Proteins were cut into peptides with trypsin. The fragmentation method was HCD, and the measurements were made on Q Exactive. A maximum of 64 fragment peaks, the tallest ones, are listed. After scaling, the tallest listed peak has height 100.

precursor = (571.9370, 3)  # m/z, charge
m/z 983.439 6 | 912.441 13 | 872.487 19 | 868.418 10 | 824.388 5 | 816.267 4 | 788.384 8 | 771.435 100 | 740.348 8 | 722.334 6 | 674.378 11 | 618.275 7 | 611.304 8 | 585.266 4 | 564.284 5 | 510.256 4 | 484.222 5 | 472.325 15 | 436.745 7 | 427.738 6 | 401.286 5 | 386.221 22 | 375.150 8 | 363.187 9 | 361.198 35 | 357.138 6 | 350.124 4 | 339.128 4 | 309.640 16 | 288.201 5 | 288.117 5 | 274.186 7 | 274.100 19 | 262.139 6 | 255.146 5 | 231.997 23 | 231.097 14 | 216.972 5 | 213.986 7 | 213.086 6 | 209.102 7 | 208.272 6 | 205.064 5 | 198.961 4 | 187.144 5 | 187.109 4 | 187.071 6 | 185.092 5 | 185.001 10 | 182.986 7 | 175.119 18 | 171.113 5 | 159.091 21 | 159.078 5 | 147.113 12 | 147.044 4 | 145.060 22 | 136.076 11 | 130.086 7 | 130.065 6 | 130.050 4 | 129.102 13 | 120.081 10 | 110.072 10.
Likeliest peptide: AHSHANLGWETFTDK
Estimated confidence: 99%
Modified residues: none
Chemical formula: C76H108N22O24
Error: -0.9 ppm
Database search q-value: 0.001
Precursor neutral mass: 1712.789 Da
Assignments:
m/z 983.439 6 y8 | 912.441 13 ? | 872.487 19 ? | 868.418 10 ? | 824.388 5 ? | 816.267 4 ? | 788.384 8 b8 | 771.435 100 ? | 740.348 8 y6 | 722.334 6 y6-H2O | 674.378 11 ? | 618.275 7 b6 | 611.304 8 y5 | 585.266 4 ? | 564.284 5 ? | 510.256 4 y4 | 484.222 5 ? | 472.325 15 ? | 436.745 7 ? | 427.738 6 ? | 401.286 5 ? | 386.221 22 ? | 375.150 8 ? | 363.187 9 y3 | 361.198 35 ? | 357.138 6 ? | 350.124 4 ? | 339.128 4 ? | 309.640 16 b6(2+) | 288.201 5 ? | 288.117 5 ? | 274.186 7 ? | 274.100 19 ? | 262.139 6 y2 | 255.146 5 ? | 231.997 23 ? | 231.097 14 ? | 216.972 5 ? | 213.986 7 ? | 213.086 6 ? | 209.102 7 b2 | 208.272 6 ? | 205.064 5 ? | 198.961 4 ? | 187.144 5 ? | 187.109 4 ? | 187.071 6 ? | 185.092 5 ? | 185.001 10 ? | 182.986 7 ? | 175.119 18 ? | 171.113 5 ? | 159.091 21 Imm-W | 159.078 5 ? | 147.113 12 y1 | 147.044 4 ? | 145.060 22 ? | 136.076 11 ? | 130.086 7 y1-NH3 | 130.065 6 ? | 130.050 4 ? | 129.102 13 y1-H2O | 120.081 10 Imm-F | 110.072 10 Imm-H.